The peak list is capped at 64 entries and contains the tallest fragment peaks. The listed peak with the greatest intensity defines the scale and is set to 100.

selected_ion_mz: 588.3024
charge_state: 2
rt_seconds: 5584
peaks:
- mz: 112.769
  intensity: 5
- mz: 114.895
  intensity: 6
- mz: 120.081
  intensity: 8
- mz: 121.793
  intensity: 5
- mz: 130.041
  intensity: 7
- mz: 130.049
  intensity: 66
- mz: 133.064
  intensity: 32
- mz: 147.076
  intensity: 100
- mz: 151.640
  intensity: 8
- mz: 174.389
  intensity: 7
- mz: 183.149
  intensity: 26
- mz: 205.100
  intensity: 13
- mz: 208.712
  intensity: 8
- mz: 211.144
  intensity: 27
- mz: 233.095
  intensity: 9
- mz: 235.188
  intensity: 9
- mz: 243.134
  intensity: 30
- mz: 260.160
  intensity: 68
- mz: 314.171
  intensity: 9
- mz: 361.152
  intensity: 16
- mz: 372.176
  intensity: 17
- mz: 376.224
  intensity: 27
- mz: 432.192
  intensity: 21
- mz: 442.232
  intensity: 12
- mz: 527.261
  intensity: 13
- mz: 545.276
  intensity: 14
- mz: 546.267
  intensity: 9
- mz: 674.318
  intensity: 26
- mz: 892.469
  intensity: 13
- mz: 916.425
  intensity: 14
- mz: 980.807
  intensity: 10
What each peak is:
mz,ion
147.08,y1 +Q
260.16,y2 +L
233.10,b2 +TM
361.15,b3 +Q
432.19,b4 +A
545.28,b5 +L
674.32,b6 +E
130.05,y1-NH3
243.13,y2-NH3
372.18,y3-NH3
527.26,b5-H2O
205.10,a2
314.17,ALE internal
442.23,QALE internal
Sequence: TMQALEIELQ [99%]
Mods: none
Chemical formula: C50H86N12O18S
Calculated monoisotopic mass: 1174.5904 Da
Precursor mass error: -0.1 ppm
Cleavages seen: 7 of 9
Protein match: Keratin, type I cytoskeletal 17 (KRT17, Q04695)
Organism: Homo sapiens
Neutral mass: 1174.590 Da
Peptide ends: one end was not made by the enzyme

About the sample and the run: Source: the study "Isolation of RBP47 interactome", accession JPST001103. The sample was prepared from Arabidopsis thaliana. Conditions of this sample: material: leaf; extract: anti-GFP immunoprecipitate, on-bead tryptic digest. Proteins were proteolysed with trypsin. Recorded on LTQ Orbitrap.